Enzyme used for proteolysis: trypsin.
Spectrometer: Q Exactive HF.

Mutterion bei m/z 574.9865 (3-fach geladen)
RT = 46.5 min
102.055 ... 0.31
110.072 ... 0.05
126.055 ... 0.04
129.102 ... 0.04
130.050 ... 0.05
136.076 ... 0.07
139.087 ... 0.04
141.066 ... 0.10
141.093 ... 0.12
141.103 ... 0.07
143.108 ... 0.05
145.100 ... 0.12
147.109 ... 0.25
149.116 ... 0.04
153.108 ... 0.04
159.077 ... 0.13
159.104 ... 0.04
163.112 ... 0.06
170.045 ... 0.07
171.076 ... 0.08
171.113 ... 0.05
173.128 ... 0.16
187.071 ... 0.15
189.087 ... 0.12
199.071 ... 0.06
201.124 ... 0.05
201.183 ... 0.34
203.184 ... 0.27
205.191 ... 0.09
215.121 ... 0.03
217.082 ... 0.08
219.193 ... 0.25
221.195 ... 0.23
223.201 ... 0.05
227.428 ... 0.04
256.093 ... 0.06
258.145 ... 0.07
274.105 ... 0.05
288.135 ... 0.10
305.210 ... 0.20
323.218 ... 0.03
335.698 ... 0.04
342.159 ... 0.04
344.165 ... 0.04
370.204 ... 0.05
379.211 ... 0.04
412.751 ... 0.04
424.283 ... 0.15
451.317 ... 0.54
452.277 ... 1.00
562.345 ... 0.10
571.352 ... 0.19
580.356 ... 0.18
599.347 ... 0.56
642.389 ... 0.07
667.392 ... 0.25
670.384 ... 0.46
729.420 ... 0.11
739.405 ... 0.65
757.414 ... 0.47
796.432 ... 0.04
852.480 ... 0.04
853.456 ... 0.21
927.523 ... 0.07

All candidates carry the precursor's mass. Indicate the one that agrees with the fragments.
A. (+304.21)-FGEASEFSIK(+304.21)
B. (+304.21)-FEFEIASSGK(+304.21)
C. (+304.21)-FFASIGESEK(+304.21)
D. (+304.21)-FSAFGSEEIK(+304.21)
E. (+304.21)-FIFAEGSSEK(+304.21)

(C)
Compare the matched b and y ions: 2 for A, 2 for B, 10 for C, 3 for D and 4 for E.

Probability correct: 0.99
Fragment annotation: 102.055 [immonium E], 141.066 [internal-AS-18], 159.077 [internal-AS], 171.113 [internal-IG], 173.128 [internal-SI-28], 187.071 [internal-GE], 189.087 [internal-ES-28], 199.071 [internal-ES-18], 201.124 [internal-SI], 217.082 [internal-ES], 258.145 [internal-SIG], 305.210 [intact tag], 424.283 [a1], 451.317 [y1], 452.277 [b1], 562.345 [y2-18], 571.352 [a2], 580.356 [y2], 599.347 [b2], 642.389 [a3], 667.392 [y3], 670.384 [b3], 729.420 [a4], 739.405 [b4-18], 757.414 [b4], 796.432 [y4], 852.480 [b5-18], 853.456 [y5], 927.523 [b6]